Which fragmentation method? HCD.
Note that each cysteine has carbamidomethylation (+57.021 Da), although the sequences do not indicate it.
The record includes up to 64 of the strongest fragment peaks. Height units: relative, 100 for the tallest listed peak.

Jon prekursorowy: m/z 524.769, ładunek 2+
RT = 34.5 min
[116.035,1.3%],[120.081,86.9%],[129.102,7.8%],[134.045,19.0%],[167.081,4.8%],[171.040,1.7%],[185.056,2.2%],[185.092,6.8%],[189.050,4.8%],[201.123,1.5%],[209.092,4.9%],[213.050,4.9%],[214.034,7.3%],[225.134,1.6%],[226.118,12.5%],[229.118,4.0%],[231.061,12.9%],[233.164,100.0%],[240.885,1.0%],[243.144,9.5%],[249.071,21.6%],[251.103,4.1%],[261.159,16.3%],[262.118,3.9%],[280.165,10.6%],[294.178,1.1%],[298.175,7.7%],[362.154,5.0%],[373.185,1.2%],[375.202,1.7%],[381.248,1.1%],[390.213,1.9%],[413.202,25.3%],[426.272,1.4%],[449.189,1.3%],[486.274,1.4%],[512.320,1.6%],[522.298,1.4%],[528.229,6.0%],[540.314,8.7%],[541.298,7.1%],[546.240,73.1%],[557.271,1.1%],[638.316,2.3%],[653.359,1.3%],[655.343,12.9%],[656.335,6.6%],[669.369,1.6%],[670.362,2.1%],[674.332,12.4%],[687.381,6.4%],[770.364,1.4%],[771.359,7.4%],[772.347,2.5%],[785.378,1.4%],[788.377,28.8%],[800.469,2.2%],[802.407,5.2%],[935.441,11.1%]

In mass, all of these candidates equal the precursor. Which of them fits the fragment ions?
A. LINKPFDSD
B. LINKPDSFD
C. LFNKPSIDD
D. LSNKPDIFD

Selected: C, LFNKPSIDD. For the b and y ions, the match counts are 2 for A, 2 for B, 12 for C and 5 for D.

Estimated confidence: 99%
Assigned peaks:
ion	m/z
y1 +D	134.045
y2 +D	249.071
y3 +I	362.154
y4 +S	449.189
y5 +P	546.240
y6 +K	674.332
y7 +N	788.377
y8 +F	935.441
b2 +LF	261.159
b3 +N	375.202
b6 +KPS	687.381
b7 +I	800.469
y1-H2O	116.035
y2-H2O	231.061
y5-H2O	528.229
y7-H2O	770.364
b4-NH3	486.274
b4-H2O++	243.144
b6-H2O	669.369
b6-NH3	670.362
a2	233.164
int. PS-H2O	167.081
int. PS	185.092
int. SI	201.123
int. ID	229.118
int. FN	262.118
int. PSI-H2O	280.165
int. PSI	298.175
int. FNK	390.213
int. PSID	413.202
int. KPSI	426.272
immonium F	120.081